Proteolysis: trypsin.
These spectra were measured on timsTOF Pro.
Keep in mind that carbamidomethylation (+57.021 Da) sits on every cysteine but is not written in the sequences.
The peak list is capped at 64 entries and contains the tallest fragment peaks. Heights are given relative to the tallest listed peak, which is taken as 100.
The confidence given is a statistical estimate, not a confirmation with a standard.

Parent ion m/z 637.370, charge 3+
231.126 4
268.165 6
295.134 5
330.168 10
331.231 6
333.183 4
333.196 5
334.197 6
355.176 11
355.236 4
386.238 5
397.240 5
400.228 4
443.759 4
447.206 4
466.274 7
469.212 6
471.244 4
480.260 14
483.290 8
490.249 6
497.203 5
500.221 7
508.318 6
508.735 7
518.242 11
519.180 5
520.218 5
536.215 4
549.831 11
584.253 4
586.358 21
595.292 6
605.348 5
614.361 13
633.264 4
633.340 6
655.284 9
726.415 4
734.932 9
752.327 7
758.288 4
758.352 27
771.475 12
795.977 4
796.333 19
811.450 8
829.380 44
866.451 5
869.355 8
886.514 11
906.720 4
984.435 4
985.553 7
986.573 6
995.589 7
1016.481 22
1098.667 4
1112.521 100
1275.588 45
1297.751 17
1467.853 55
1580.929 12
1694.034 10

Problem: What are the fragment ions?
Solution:
b3 330.168
y3 331.231
internal-LGLA 355.236
y8^2+ 386.238
y9^2+ 443.759
y11^2+ 549.831
y6 586.358
y12-NH3^2+ 605.348
y8 771.475
y9 886.514
y10 985.553
y11 1098.667
y13 1297.751
y15 1467.853
y16 1580.929
y17 1694.034

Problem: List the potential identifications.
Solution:
1. TDLLGLAQLVDGKPSAAIK, probability 99%
Another precursor seems to contribute: YPWAYDFWK, charge 2, m/z 638.29; its peaks: y2 333.196, b3 447.206, y3 480.260, b4 518.242, y4 595.292, y5 758.352, b6 796.333, y8 1112.521